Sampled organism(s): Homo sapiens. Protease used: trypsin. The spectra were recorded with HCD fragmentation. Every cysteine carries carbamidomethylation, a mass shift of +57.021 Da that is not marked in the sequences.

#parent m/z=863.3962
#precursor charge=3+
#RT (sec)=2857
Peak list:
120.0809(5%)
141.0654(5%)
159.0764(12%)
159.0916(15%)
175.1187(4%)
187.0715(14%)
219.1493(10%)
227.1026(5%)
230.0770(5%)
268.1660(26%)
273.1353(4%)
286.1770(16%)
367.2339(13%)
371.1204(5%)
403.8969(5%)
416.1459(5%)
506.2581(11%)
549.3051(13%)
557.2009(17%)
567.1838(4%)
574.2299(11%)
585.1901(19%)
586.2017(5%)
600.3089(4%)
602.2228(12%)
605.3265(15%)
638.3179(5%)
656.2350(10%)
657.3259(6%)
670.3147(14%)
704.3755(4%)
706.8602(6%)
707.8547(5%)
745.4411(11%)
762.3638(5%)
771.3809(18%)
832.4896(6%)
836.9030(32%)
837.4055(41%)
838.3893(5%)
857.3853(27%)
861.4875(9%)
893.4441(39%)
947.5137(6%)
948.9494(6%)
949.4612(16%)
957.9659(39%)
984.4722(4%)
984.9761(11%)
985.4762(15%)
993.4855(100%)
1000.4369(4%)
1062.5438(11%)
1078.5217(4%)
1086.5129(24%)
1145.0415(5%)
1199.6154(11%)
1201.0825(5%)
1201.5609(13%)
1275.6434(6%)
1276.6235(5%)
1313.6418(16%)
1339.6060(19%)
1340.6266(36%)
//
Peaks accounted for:
* 175.1187 = y1
* 506.2581 = y4
* 605.3265 = y5
* 832.4896 = y7
* 947.5137 = y8
* 1062.5438 = y9
* 600.3089 = y10++
* 1313.6418 = y11
* 657.3259 = y11++
* 706.8602 = y12++
* 771.3809 = y13++
* 836.9030 = y14++
* 893.4441 = y15++
* 957.9659 = y16++
* 993.4855 = y17++
* 187.0715 = b2
* 416.1459 = b4
* 602.2228 = b5
* 949.4612 = y16-NH3++
* 984.4722 = y17-H2O++
* 984.9761 = y17-NH3++
* 585.1901 = b5-NH3
* 656.2350 = b6-NH3
* 159.0764 = a2
* 574.2299 = a5
* 857.3853 = precursor-NH3+++
* 230.0770 = DN internal
* 159.0916 = immonium W
* 837.4055 = y14++ 13C
* 985.4762 = y17-NH3++ 13C
Best candidate: GEDNWAELMEVNHDDKVVTTER as its M+1 isotope, high, 90%
Chemical formula: C108H167N31O41S
Monoisotopic mass: 2586.1656 Da
From protein: Ankyrin repeat domain-containing protein 13A (ANKRD13A, Q8IZ07)
Position in protein: 180-201
Protein's organism: Homo sapiens
Neutral mass: 2587.167 Da (M+1 peak)